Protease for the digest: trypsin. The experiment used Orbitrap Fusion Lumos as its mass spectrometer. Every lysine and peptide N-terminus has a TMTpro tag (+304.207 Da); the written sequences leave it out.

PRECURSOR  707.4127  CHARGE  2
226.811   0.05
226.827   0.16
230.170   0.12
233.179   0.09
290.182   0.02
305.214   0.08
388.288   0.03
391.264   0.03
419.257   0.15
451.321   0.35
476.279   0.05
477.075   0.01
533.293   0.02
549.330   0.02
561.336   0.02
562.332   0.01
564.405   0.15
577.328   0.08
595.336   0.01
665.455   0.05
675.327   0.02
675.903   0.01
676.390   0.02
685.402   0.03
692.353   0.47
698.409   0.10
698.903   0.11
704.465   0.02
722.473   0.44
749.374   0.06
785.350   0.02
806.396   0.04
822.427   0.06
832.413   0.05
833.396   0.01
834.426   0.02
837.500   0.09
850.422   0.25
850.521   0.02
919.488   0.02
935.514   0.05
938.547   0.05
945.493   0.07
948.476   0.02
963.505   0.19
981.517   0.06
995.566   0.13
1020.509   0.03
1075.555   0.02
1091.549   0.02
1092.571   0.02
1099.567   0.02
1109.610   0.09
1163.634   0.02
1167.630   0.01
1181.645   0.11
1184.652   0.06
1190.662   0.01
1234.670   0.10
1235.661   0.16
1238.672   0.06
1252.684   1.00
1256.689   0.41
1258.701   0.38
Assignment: NGTDGTIK
How sure: 0.99
Next best: none in contention
Modifications: only the fixed ones
Elemental formula: C48[13C]14H106N12[15N]4O20
Theoretical neutral mass: 1412.8120 Da
Precursor mass error: -0.8 ppm
Share of listed intensity explained: 48%
Backbone bonds with an ion: 7 of 7
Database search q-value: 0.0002
Identified fragments:
226.811   0.05 (?)
226.827   0.16 (?)
230.170   0.12 (?)
233.179   0.09 (?)
290.182   0.02 (?)
305.214   0.08 (intact tag)
388.288   0.03 (?)
391.264   0.03 (a1)
419.257   0.15 (b1)
451.321   0.35 (y1)
476.279   0.05 (b2)
477.075   0.01 (?)
533.293   0.02 (?)
549.330   0.02 (a3)
561.336   0.02 (?)
562.332   0.01 (?)
564.405   0.15 (y2)
577.328   0.08 (b3)
595.336   0.01 (?)
665.455   0.05 (y3)
675.327   0.02 (b4-NH3)
675.903   0.01 (?)
676.390   0.02 (?)
685.402   0.03 (?)
692.353   0.47 (b4)
698.409   0.10 (p-H2O++)
698.903   0.11 (p-NH3++)
704.465   0.02 (y4-H2O)
722.473   0.44 (y4)
749.374   0.06 (b5)
785.350   0.02 (?)
806.396   0.04 (?)
822.427   0.06 (a6)
832.413   0.05 (b6-H2O)
833.396   0.01 (b6-NH3)
834.426   0.02 (?)
837.500   0.09 (y5)
850.422   0.25 (b6)
850.521   0.02 (?)
919.488   0.02 (?)
935.514   0.05 (a7)
938.547   0.05 (y6)
945.493   0.07 (b7-H2O)
948.476   0.02 (?)
963.505   0.19 (b7)
981.517   0.06 (?)
995.566   0.13 (y7)
1020.509   0.03 (?)
1075.555   0.02 (?)
1091.549   0.02 (?)
1092.571   0.02 (?)
1099.567   0.02 (?)
1109.610   0.09 (?)
1163.634   0.02 (?)
1167.630   0.01 (?)
1181.645   0.11 (?)
1184.652   0.06 (?)
1190.662   0.01 (?)
1234.670   0.10 (?)
1235.661   0.16 (?)
1238.672   0.06 (?)
1252.684   1.00 (?)
1256.689   0.41 (?)
1258.701   0.38 (?)